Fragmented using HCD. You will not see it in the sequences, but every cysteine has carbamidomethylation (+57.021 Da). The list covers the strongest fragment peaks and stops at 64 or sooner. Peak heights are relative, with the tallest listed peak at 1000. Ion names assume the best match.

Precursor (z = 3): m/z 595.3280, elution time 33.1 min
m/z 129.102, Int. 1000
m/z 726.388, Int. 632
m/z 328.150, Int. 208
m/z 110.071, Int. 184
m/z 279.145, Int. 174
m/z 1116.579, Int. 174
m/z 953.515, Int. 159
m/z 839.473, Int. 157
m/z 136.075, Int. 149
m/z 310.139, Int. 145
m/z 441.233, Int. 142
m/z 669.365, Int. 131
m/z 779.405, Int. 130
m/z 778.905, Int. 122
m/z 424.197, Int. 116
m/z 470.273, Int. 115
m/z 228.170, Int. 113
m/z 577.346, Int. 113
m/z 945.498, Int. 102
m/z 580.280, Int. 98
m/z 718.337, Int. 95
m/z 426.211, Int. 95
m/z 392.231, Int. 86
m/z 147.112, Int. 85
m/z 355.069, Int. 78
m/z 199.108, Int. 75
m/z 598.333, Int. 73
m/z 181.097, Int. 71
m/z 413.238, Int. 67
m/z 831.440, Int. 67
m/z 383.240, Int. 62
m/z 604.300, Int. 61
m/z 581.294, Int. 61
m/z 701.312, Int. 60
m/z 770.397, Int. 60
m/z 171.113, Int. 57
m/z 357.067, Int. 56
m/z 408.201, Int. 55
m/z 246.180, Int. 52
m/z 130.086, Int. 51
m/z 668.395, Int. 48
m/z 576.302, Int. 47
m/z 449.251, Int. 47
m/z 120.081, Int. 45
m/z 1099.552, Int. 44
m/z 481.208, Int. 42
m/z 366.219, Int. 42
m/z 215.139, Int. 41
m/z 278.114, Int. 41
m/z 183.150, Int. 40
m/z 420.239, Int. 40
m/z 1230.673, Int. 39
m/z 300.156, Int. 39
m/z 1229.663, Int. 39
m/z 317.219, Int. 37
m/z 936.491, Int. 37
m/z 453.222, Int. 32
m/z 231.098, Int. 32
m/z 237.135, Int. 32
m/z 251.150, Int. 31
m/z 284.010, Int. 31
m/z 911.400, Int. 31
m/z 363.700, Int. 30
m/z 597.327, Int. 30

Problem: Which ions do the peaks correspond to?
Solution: y1 = 147.112 | y2 = 246.180 | y3 = 383.240 | y4 = 470.273 | y5 = 598.333 | y6 = 669.365 | y7 = 726.388 | y7^2 = 363.700 | y8 = 839.473 | y8^2 = 420.239 | y9 = 953.515 | y10 = 1116.579 | y11 = 1229.663 | y14^2 = 778.905 | b2 = 228.170 | b6 = 668.395 | b8 = 945.498 | y1-H2O = 129.102 | y1-NH3 = 130.086 | y9-NH3 = 936.491 | y10-NH3 = 1099.552 | y14-NH3^2 = 770.397 | int LG = 171.113 | int PT-H2O = 181.097 | int PT = 199.108 | int TE = 231.098 | int HV = 237.135 | int YN = 278.114 | int PTE-H2O = 310.139 | int PTE = 328.150 | int PTEI = 441.233 | int PTEIY = 604.300 | int PTEIYN = 718.337 | immonium H = 110.071 | immonium Y = 136.075 | y14^2 M+1 = 779.405 | y11 M+1 = 1230.673

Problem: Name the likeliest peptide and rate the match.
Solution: VKPTEIYNLGAQSHVK
Confidence in the match: 99%

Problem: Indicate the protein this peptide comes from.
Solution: GDP-mannose 4,6 dehydratase (GMDS, O60547), residues 100 to 115.

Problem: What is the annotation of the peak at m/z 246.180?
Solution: The ion y2 gives the peak at m/z 246.180; it corresponds to the last 2 residues (VK), charge 1+.